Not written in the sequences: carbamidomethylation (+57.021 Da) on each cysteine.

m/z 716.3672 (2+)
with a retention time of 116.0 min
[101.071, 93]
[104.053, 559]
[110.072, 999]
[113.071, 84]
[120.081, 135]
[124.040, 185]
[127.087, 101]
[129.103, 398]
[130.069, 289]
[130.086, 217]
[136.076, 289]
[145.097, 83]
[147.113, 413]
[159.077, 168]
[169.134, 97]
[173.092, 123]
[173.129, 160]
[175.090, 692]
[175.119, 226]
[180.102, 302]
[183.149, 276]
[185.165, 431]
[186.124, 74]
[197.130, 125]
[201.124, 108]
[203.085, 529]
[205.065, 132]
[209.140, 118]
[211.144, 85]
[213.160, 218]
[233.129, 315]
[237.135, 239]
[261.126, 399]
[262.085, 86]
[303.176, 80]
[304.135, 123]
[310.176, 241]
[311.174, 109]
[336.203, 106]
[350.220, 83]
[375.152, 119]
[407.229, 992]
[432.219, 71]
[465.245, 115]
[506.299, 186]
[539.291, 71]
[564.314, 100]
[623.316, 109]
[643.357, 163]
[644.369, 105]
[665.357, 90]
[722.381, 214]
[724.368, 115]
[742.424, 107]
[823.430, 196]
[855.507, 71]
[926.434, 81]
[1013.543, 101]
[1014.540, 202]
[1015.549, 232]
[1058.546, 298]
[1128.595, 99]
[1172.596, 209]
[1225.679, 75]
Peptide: MATGTDIVHVPYK, very strong
Modified residues: none
Chemical formula: C64H102N16O19S
Calculated mass: 1430.7228 Da
Precursor mass error: -2.1 ppm
Bonds covered: 9 of 12
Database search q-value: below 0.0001
Species: Bordetella bronchiseptica
Order not shown by the fragments: M1-A2, G4-D6
Fragment annotation:
* 147.113 = y1
* 310.176 = y2
* 407.229 = y3
* 506.299 = y4
* 643.357 = y5
* 742.424 = y6
* 855.507 = y7
* 1128.595 = y10
* 203.085 = b2
* 304.135 = b3
* 926.434 = b9
* 129.103 = y1-H2O
* 130.086 = y1-NH3
* 175.090 = a2
* 145.097 = int AT-CO
* 159.077 = int TG
* 169.134 = int VP-CO
* 173.092 = int AT
* 185.165 = int IV-CO
* 197.130 = int VP
* 209.140 = int VH-CO
* 213.160 = int IV
* 233.129 = int PY-CO
* 237.135 = int VH
* 261.126 = int PY
* 336.203 = int VHV
* 350.220 = int IVH
* 375.152 = int TGTD
* 465.245 = int DIVH
* 104.053 = M immonium
* 110.072 = H immonium
* 136.076 = Y immonium

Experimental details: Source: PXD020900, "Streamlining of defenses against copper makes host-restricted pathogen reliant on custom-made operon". The sample derives from Bordetella bronchiseptica. Sample details: material: cells; medium: Stainer-Scholte medium. Protease: trypsin. Which instrument? Q Exactive.